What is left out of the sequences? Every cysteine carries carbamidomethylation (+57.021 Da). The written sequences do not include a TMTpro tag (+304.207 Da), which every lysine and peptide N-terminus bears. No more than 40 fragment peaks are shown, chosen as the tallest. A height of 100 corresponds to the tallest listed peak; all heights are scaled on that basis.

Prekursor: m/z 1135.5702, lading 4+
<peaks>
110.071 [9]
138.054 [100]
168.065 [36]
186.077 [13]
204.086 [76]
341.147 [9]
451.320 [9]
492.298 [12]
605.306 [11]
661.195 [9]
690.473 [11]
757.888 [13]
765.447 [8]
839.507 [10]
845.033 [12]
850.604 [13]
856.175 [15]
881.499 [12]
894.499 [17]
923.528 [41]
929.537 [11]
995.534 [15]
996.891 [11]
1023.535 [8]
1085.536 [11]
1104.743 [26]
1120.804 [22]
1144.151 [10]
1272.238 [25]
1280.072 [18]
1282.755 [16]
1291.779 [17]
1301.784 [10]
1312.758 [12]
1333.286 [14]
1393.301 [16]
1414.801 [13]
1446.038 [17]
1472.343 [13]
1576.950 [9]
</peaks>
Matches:
#1 KIPAINQTITEANEK carrying about 1956 Da of N-glycan of unsettled composition, taking the precursor as the M+1 isotope peak (prob. 90%)
Neutral mass: 4538.252 Da
Marked peaks: y(1) 451.320; y(4) 765.447; y(5) 894.499; y(6) 995.534; y(14)++ 923.528; b(2) 850.604; b(10)++ 845.033; HexNAc fragment oxonium 138.054; HexNAc-2H2O oxonium 168.065; HexNAc-H2O oxonium 186.077; HexNAc oxonium 204.086; Y2+++ 996.891; Y0++ 1291.779; Y1++ 1393.301

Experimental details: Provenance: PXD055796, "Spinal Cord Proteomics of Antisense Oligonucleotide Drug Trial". Sample from Homo sapiens. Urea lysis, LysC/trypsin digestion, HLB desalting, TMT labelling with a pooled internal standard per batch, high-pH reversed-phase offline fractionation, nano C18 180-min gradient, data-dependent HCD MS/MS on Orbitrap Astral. The sample: run type: fraction series; material: spinal cord tissue; extract: high-pH reversed-phase peptide fraction; fraction: 05. Protease: trypsin. Fragmentation by HCD; spectra measured on Orbitrap Astral.